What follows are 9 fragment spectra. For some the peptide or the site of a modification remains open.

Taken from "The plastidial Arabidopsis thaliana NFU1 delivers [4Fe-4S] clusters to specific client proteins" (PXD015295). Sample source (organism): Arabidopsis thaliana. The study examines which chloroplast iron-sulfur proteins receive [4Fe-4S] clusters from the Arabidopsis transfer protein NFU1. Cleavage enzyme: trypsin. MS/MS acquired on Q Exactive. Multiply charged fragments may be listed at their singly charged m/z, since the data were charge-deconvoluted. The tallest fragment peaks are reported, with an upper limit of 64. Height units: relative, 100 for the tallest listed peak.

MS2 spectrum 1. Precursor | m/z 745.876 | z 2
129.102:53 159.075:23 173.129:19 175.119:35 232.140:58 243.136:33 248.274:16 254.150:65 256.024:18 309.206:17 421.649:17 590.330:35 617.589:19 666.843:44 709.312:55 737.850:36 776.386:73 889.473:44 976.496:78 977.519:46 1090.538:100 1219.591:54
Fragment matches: 175.119 is y1, 232.140 is y2, 590.330 is y5, 776.386 is y6, 889.473 is y7, 976.496 is y8, 1090.538 is y9, 1219.591 is y10, 666.843 is y11++, 159.075 is b2, 254.150 is b3-H2O, 243.136 is int(LE)
First choice: ASLENSLE(+57.02)ETKGR, moderate

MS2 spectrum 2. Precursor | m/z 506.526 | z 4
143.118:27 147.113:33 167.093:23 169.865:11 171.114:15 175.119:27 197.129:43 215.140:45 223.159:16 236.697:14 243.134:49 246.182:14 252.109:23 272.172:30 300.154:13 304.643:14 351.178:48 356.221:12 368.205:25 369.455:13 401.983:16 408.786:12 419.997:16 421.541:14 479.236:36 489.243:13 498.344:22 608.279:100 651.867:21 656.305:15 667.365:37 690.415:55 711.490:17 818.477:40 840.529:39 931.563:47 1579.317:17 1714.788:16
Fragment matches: 147.113 is y1, 690.415 is y6, 818.477 is y7, 931.563 is y8, 651.867 is y11++, 252.109 is b2, 351.178 is b3, 479.236 is b4, 608.279 is b5, 304.643 is b5++, 167.093 is a1, 215.140 is int(EL-CO), 243.134 is int(EL), 356.221 is int(LEI)
First choice: H(+57.02)GVQELEIELQSQLSKK, weak; alternatively (+57.02)-HGVQELEIELQSQLSKK, very weak

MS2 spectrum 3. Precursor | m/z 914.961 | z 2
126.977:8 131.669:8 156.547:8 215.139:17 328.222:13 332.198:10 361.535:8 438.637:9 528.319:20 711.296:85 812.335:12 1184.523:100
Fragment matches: 711.296 is y6, 1184.523 is y11, 215.139 is b2, 328.222 is b3, 528.319 is b5-H2O, 332.198 is int(LFA)
First choice: TILFAVPGAFTPTC(+47.98)SQK, very weak

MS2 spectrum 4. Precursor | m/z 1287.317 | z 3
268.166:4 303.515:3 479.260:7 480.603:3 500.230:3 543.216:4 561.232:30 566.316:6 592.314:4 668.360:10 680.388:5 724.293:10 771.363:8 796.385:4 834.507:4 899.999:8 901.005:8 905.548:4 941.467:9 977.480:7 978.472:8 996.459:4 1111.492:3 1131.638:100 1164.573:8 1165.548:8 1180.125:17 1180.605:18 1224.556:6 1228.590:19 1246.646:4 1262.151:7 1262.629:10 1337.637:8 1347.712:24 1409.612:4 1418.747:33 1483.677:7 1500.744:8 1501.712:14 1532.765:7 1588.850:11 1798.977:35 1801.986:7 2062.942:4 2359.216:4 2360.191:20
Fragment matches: 834.507 is y7, 905.548 is y8, 1131.638 is y10, 566.316 is y10++, 1246.646 is y11, 1347.712 is y12, 1418.747 is y13, 1588.850 is y15, 1798.977 is y17, 899.999 is y17++, 2359.216 is y23, 1180.125 is y23++, 796.385 is b9, 996.459 is b11, 1111.492 is b12, 1224.556 is b13, 1337.637 is b14, 1500.744 is b15, 592.314 is b7-H2O, 268.166 is int(GPL), 561.232 is int(PGGSFD)
First choice: VAGDGPLGEAEDLLYPGGSFDPLGLATDPEAFAELKVK at M+1, strong

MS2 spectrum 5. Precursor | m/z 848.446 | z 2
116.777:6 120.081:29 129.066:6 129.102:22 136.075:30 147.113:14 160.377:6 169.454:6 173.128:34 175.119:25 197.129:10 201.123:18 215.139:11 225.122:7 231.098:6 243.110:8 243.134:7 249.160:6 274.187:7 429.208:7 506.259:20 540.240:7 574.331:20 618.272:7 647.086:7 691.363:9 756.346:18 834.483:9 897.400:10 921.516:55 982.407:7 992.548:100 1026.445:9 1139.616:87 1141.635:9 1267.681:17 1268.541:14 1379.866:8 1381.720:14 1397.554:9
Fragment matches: 175.119 is y1, 274.187 is y2, 574.331 is y4, 834.483 is y6, 921.516 is y7, 992.548 is y8, 1139.616 is y9, 1267.681 is y10, 1381.720 is y11, 691.363 is y11++, 201.123 is b2, 429.208 is b4, 540.240 is b5-NH3, 173.128 is a2, 243.110 is int(NQ), 120.081 is imm. F
First choice: SLNNQFASFID(+57.02)KVR, weak; alternatively SLNNQFASFIDK(+57.02)VR, very weak

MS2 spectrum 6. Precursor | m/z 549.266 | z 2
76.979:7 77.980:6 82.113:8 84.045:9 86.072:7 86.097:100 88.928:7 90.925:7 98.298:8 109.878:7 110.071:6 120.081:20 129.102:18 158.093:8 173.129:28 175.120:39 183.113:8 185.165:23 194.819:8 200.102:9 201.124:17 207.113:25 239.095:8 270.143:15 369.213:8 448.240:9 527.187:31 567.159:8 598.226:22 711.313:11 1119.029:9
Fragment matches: 175.120 is y1, 527.187 is y5, 598.226 is y6, 711.313 is y7, 201.124 is b2, 158.093 is y1-NH3, 183.113 is b2-H2O, 270.143 is b3-H2O, 369.213 is b4-H2O, 173.129 is a2, 86.097 is imm. L/I
First choice: ISSVLAGGSC(+47.98)R, strong

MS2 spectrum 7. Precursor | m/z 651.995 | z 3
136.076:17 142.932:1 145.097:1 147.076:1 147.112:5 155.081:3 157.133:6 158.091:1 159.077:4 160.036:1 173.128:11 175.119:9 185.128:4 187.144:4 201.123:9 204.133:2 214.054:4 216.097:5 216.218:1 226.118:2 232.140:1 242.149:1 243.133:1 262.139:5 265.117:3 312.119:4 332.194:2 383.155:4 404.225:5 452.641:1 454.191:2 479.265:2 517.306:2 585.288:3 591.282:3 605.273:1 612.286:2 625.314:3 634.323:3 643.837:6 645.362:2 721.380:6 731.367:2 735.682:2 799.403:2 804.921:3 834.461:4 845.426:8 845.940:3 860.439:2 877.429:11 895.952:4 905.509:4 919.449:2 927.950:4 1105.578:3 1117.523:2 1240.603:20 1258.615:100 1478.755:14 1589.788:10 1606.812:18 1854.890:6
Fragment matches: 147.112 is y1, 262.139 is y2, 625.314 is y5, 1478.755 is y12, 1606.812 is y13, 877.429 is y14++, 585.288 is y14+++, 1854.890 is y15, 927.950 is y15++, 201.123 is b2, 1258.615 is b10, 731.367 is y12-NH3++, 1589.788 is y13-NH3, 845.426 is y14-CH4SO++, 895.952 is y15-CH4SO++, 1240.603 is b10-H2O, 173.128 is a2, 157.133 is int(LA-CO), 159.077 is int(AS), 185.128 is int(LA), 136.076 is imm. Y
First choice: VTM(+15.99)QNLND(+57.02)RLASYLDK, moderate

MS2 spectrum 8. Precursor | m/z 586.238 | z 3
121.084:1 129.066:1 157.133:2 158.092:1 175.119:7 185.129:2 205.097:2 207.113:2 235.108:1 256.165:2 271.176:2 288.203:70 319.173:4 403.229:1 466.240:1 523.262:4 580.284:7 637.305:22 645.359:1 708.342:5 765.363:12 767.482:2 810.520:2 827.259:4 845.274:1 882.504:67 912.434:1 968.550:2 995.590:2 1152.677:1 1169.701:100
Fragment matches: 175.119 is y1, 319.173 is y3, 466.240 is y4, 523.262 is y5, 580.284 is y6, 637.305 is y7, 708.342 is y8, 765.363 is y9, 912.434 is y10, 235.108 is b2, 845.274 is b10, 158.092 is y1-NH3, 827.259 is b10-H2O, 207.113 is a2
First choice: FSSC(+47.98)GGGGGSFGAGGGFGSR, moderate

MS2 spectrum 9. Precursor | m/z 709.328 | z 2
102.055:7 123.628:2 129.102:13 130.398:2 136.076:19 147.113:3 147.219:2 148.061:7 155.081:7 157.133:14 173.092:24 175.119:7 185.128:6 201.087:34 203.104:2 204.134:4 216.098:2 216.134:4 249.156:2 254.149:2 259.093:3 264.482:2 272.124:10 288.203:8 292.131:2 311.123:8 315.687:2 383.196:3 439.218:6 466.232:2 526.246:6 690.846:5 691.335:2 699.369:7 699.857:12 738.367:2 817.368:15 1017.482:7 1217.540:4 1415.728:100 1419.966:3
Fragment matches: 148.061 is y1, 311.123 is y2, 439.218 is y3, 526.246 is y4, 817.368 is y6, 1017.482 is y8, 201.087 is b2, 272.124 is b3, 173.092 is a2, 102.055 is imm. E, 136.076 is imm. Y
First choice: AEAESLYQSKYE, very strong